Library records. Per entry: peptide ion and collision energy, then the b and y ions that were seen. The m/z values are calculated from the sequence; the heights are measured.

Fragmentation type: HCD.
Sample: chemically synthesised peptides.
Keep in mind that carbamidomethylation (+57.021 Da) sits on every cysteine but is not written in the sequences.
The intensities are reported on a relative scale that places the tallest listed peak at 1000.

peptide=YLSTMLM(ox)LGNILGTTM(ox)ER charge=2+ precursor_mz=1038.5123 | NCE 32
175.119 (266) (y1)
277.155 (362) (b2)
552.245 (225) (y4)
596.275 (64) (b5)
653.292 (107) (y5)
710.314 (879) (y6)
823.398 (669) (y7)
936.482 (279) (y8)
1050.525 (302) (y9)
1107.546 (1000) (y10)
1220.630 (571) (y11)
1367.666 (242) (y12)
1480.750 (214) (y13)

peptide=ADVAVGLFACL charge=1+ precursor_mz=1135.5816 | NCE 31
286.140 (800) (b3)
292.133 (651) (y2)
357.177 (1000) (b4)
363.170 (236) (y3)
456.245 (397) (b5)
510.238 (183) (y4)
513.267 (825) (b6)
626.351 (567) (b7)
773.419 (236) (b8)
844.456 (170) (b9)

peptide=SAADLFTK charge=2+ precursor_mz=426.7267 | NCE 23
147.113 (40) (y1)
159.076 (480) (b2)
230.114 (56) (b3)
248.160 (44) (y2)
345.140 (20) (b4)
347.692 (23) (y6(2+))
383.211 (50) (y7(2+))
458.225 (5) (b5)
508.313 (83) (y4)
623.340 (202) (y5)
694.377 (1000) (y6)
765.414 (76) (y7)

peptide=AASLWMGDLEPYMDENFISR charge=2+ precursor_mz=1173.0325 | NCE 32
175.119 (39) (y1)
230.114 (173) (b3)
262.151 (144) (y2)
343.198 (66) (b4)
529.277 (164) (b5)
636.346 (60) (y5)
660.317 (104) (b6)
765.389 (222) (y6)
880.416 (115) (y7)
1011.456 (53) (y8)
1271.573 (1000) (y10)
1400.615 (258) (y11)
1513.699 (123) (y12)
1685.748 (220) (y14)

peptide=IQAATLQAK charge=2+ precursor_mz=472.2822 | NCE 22
147.113 (10) (y1)
218.150 (17) (y2)
242.150 (556) (b2)
280.674 (1) (y5(2+))
313.187 (103) (b3)
316.192 (4) (y6(2+))
346.208 (24) (y3)
384.224 (20) (b4)
415.740 (137) (y8(2+))
459.293 (33) (y4)
485.272 (13) (b5)
560.340 (72) (y5)
598.356 (4) (b6)
631.377 (155) (y6)
702.414 (1000) (y7)
726.414 (3) (b7)
797.452 (3) (b8)
830.473 (66) (y8)